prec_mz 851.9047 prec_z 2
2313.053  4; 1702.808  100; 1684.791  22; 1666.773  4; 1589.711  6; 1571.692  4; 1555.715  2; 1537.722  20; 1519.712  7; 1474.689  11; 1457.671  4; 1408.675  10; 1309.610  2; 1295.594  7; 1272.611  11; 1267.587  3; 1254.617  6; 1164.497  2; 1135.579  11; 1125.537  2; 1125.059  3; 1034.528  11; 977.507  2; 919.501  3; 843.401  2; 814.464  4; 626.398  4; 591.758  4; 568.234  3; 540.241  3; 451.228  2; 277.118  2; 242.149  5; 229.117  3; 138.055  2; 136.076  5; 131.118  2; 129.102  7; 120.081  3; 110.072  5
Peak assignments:
ion	m/z
y7	919.50
y8	1034.53
y9	1135.58
y12	1474.69
y13	1589.71
b2	229.12
b5	568.23
b10++	591.76
b11	1295.59
b12	1408.68
b13	1537.72
y2-H2O	277.12
y10-H2O	1254.62
y12-NH3	1457.67
y13-H2O	1571.69
b10-H2O	1164.50
b13-H2O	1519.71
a5	540.24
prec	1702.81
immonium H	110.07
immonium F	120.08
Peptide: IDSDHTDNQRILEF (prob. 0.99)
Formula: C72H111N21O27
Mass error: -0.6 ppm
Bonds covered: 9 of 13
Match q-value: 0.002
Organism: Mus musculus
Observed mass: 1701.795 Da
Stretches of unproven order: S3-H5, N8-R10

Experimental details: The biological source of the sample is Mus musculus. Sample details: extract: 80% acetonitrile supernatant, HLB solid phase extraction, reduced and alkylated peptides. No digest: the peptides were measured without adding a protease. Measured on Q Exactive.